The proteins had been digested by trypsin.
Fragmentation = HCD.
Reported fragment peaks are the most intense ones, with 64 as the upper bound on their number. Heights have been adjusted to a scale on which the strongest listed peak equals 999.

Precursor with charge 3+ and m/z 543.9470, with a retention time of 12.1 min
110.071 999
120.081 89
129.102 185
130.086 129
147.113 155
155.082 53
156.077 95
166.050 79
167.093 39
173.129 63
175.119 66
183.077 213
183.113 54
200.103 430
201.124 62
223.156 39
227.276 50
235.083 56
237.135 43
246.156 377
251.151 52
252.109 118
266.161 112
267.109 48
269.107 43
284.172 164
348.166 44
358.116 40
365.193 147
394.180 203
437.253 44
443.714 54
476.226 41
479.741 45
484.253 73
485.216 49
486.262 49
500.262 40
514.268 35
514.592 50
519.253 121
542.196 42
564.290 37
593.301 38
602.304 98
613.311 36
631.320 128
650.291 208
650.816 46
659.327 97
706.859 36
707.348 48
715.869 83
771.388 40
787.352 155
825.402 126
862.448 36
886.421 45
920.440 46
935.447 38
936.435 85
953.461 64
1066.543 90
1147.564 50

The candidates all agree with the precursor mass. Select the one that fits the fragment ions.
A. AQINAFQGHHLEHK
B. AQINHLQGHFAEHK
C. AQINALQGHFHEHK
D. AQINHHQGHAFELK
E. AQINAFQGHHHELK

Answer: B (AQINHLQGHFAEHK).

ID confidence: 99%
Fragment assignments: [(110.071, "immonium H"), (120.081, "immonium F"), (129.102, "y1-H2O"), (130.086, "y1-NH3"), (147.113, "y1"), (183.077, "b2-NH3"), (200.103, "b2"), (223.156, "int HL-CO"), (251.151, "int HL"), (252.109, "int NH"), (266.161, "y2-H2O"), (267.109, "int EH"), (284.172, "y2"), (365.193, "int INH"), (484.253, "y4"), (485.216, "int HFAE"), (500.262, "b9++"), (564.290, "b5"), (593.301, "y10-H2O++"), (602.304, "y10++"), (613.311, "y5-H2O"), (631.320, "y5"), (650.816, "y11-NH3++"), (659.327, "y11++"), (706.859, "y12-H2O++"), (715.869, "y12++"), (771.388, "y13-NH3++"), (825.402, "y7"), (862.448, "b8"), (935.447, "y8-H2O"), (936.435, "y8-NH3"), (953.461, "y8"), (1066.543, "y9")]